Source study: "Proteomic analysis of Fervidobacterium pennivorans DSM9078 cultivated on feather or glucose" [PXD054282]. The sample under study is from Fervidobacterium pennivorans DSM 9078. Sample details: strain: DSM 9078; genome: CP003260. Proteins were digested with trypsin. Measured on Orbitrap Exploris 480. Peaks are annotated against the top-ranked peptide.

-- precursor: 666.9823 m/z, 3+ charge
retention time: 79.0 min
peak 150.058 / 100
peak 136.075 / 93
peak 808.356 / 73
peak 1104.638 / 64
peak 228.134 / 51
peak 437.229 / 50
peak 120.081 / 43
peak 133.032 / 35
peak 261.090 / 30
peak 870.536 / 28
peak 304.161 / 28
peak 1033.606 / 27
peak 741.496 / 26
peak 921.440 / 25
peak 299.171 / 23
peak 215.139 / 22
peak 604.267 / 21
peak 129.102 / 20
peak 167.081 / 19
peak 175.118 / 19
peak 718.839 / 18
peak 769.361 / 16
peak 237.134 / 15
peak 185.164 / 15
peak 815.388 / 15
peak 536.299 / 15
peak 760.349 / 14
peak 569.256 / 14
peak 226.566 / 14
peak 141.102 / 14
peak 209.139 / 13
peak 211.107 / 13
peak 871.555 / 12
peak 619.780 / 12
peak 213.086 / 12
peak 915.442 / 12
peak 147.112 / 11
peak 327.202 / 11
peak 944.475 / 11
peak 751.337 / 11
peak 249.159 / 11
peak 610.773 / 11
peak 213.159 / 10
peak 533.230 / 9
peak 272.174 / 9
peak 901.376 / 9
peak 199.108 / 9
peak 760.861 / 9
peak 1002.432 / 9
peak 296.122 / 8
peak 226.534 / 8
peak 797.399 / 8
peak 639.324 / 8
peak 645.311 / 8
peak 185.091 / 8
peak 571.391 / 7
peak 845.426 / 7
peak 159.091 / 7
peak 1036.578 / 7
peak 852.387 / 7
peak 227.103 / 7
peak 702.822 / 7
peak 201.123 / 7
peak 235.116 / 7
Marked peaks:
175.118 y1
304.161 y2
533.230 y4
604.267 y5
751.337 y6
808.356 y7
921.440 y8
213.159 b2
327.202 b3
915.442 b8
185.164 a2
120.081 immonium F
136.075 immonium Y
Proposed sequence: VLNLC[+57.0215]SNNYLGFANDER
Match confidence: high
Share of listed intensity explained: 29%
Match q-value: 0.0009
From protein: 8-amino-7-ketopelargonate synthase (Ferpe_1636, H9UDV1)
Residues: 41-57
Observed mass: 1997.925 Da
Probable second peptide in the scan: VQAYEGIVIAIR, 2+, precursor 666.39. Ions: b2 228.134, b3 299.171, y5 571.391, y7 741.496, y8 870.536, y9 1033.606, y10 1104.638